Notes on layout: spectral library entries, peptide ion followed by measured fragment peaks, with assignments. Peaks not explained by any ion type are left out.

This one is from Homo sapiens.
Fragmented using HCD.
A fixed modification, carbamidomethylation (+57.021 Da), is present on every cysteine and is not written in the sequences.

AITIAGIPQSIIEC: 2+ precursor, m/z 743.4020
- 129.066 <8.2> = int AG
- 133.043 <14.9> = imm C(cam)
- 157.133 <13.5> = a2
- 179.048 <95.8> = y1
- 185.128 <18.6> = b2
- 187.144 <9.8> = int IT-CO
- 197.128 <5.5> = int IT-H2O
- 201.123 <5.2> = int SI
- 215.139 <14.4> = int IT
- 226.118 <39.6> = int PQ
- 242.150 <12.5> = int IAG
- 243.134 <15.9> = int IE
- 268.165 <31.4> = b3-H2O
- 286.176 <32.3> = b3
- 290.080 <100.0> = y2-H2O
- 295.140 <17.3> = int PQS-H2O
- 308.091 <35.6> = y2
- 313.150 <30.5> = int PQS
- 339.202 <9.5> = int IPQ
- 343.197 <6.5> = int TIAG
- 355.233 <6.5> = int IAGI
- 381.250 <21.4> = b4-H2O
- 396.224 <41.8> = int GIPQ
- 399.261 <8.7> = b4
- 421.175 <18.0> = y3
- 426.235 <50.1> = int IPQS
- 452.286 <6.0> = b5-H2O
- 470.297 <6.2> = b5
- 499.323 <10.1> = a6
- 509.308 <82.8> = b6-H2O
- 527.319 <40.5> = b6
- 539.319 <40.6> = int PQSII
- 612.408 <7.6> = a7
- 622.393 <26.3> = b7-H2O
- 640.407 <13.0> = b7
- 668.361 <21.8> = int PQSIIE
- 828.391 <5.8> = y7-H2O
- 846.402 <79.4> = y7
Conf.: 99%

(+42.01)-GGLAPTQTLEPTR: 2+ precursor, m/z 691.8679
- 171.113 <3.2> = int GL
- 242.151 <22.7> = a3
- 270.144 <55.7> = b3
- 327.167 <4.2> = int PTQ
- 341.180 <7.1> = b4
- 373.220 <26.6> = y3
- 502.259 <7.4> = y4
- 512.774 <4.4> = y9-H2O²⁺
- 521.778 <30.8> = y9²⁺
- 557.297 <14.1> = y10²⁺
- 615.346 <7.9> = y5
- 716.393 <18.8> = y6
- 844.469 <4.6> = y7
- 945.495 <5.7> = y8
- 1042.553 <100.0> = y9
- 1113.594 <15.2> = y10
Conf.: 99%

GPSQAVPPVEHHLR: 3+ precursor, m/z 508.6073
- 110.072 <3.5> = imm H
- 127.087 <20.2> = a2
- 155.082 <14.7> = b2
- 157.097 <2.2> = int PS-CO
- 167.082 <1.9> = int PS-H2O
- 169.134 <8.8> = int VP-CO
- 175.119 <8.9> = y1
- 185.092 <1.8> = int PS
- 195.113 <1.9> = int PP
- 197.129 <4.5> = int VP
- 198.088 <2.1> = int SQ-H2O
- 200.104 <2.9> = int QA
- 216.098 <13.3> = int SQ
- 224.103 <5.1> = b3-H2O
- 242.114 <6.2> = b3
- 269.125 <4.1> = int SQA-H2O
- 281.664 <3.7> = y4²⁺
- 287.136 <15.6> = int SQA
- 288.204 <4.0> = y2
- 294.182 <2.8> = int VPP
- 299.172 <2.5> = int QAV
- 313.151 <3.8> = int PSQ
- 352.163 <2.7> = b4-H2O
- 353.145 <3.3> = b4-NH3
- 370.172 <1.7> = b4
- 384.189 <1.6> = int PSQA
- 395.720 <2.4> = y6²⁺
- 408.236 <1.7> = y3-NH3
- 424.183 <2.0> = b5-NH3
- 425.263 <11.2> = y3
- 435.242 <2.0> = y7-H2O²⁺
- 444.247 <33.1> = y7²⁺
- 483.769 <3.1> = y8-H2O²⁺
- 492.773 <100.0> = y8²⁺
- 522.272 <2.0> = b6-H2O
- 523.257 <1.6> = b6-NH3
- 540.276 <2.3> = b6
- 560.284 <2.5> = int PPVEH
- 562.322 <19.8> = y4
- 633.344 <1.7> = y11-NH3²⁺
- 673.357 <1.6> = y5-H2O
- 691.365 <16.7> = y5
- 697.344 <2.4> = int PPVEHH
- 790.434 <9.9> = y6
- 887.486 <33.8> = y7
- 967.518 <1.8> = y8-NH3
- 984.539 <35.7> = y8
Conf.: 99%

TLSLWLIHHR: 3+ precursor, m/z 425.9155
- 110.072 <8.6> = imm H
- 159.092 <40.8> = imm W
- 173.128 <10.1> = int LS-CO
- 175.119 <31.8> = y1
- 187.144 <100.0> = a2
- 201.123 <7.6> = int LS
- 215.139 <19.7> = b2
- 312.178 <8.3> = y2
- 431.246 <24.2> = y6²⁺
- 449.238 <27.2> = y3
- 531.302 <25.1> = y8²⁺
- 562.321 <28.4> = y4
- 675.408 <23.5> = y5
- 861.481 <25.0> = y6
Conf.: 99%

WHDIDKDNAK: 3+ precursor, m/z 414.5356
- 129.102 <100.0> = y1-H2O
- 130.086 <30.3> = y1-NH3
- 147.113 <42.6> = y1
- 159.092 <88.1> = imm W
- 201.123 <15.9> = y2-NH3
- 218.150 <17.6> = y2
- 229.118 <7.4> = int DI
- 253.094 <11.3> = int HD
- 279.648 <8.9> = y5-NH3²⁺
- 288.162 <16.5> = y5²⁺
- 324.146 <20.1> = b2
- 332.194 <16.0> = y3
- 345.676 <9.5> = y6²⁺
- 366.177 <9.1> = int HDI
- 402.216 <10.7> = y7²⁺
- 408.860 <77.4> = p-NH3³⁺
- 439.173 <13.3> = b3
- 447.219 <41.7> = y4
- 459.731 <8.7> = y8²⁺
- 504.215 <9.1> = b8-NH3²⁺
- 528.260 <90.7> = y9²⁺
- 539.733 <7.7> = b9-NH3²⁺
- 575.315 <15.8> = y5
- 667.287 <13.0> = b5
- 690.344 <14.0> = y6
- 803.430 <11.8> = y7
- 918.458 <10.7> = y8
Conf.: 99%